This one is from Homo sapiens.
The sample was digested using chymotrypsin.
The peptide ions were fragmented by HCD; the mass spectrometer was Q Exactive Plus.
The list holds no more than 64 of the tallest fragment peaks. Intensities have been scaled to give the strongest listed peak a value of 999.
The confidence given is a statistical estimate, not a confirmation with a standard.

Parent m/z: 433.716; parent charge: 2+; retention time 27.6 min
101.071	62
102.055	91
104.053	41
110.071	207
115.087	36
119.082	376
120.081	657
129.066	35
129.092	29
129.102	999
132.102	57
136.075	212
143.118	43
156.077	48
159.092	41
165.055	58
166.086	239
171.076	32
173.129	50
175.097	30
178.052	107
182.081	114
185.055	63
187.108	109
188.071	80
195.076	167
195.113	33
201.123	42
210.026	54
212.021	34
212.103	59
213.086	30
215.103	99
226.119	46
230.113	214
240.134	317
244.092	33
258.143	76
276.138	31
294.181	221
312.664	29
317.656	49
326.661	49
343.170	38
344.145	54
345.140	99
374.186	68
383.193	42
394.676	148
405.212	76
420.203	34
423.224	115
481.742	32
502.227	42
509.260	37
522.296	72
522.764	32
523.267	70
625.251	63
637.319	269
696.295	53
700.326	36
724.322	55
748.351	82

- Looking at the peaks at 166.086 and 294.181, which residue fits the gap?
  Gap 128.095: lysine (K), residue mass 128.095.

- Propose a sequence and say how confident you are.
  TQDVEKF
Confidence in the match: confident, 99%

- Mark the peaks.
  immonium F 120.081 | y5 637.319 | y1 166.086 | y2 294.181 | b2 230.113 | y3 423.224 | b3 345.140 | immonium E 102.055 | y6-NH3 748.351 | y3-H2O 405.212 | y4 522.296 | y6-H2O^2 374.186 | immonium Q 101.071 | b2-H2O 212.103 | int DVE 344.145 | y6^2 383.193 | b2-NH3 213.086